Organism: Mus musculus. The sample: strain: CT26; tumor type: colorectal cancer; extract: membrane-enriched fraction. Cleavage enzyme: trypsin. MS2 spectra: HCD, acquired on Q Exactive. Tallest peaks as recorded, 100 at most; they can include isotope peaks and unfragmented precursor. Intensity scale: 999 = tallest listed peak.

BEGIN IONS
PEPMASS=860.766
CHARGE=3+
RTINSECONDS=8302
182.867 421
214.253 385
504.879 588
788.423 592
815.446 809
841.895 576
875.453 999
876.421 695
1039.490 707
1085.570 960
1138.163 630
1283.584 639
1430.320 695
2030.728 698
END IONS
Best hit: AVYQDADIYLLDDPLSAVDAEVGK (low)
Observed mass: 2579.276 Da
Assigned peaks: 788.423 y8, 875.453 y9, 876.421 b8, 1039.490 b9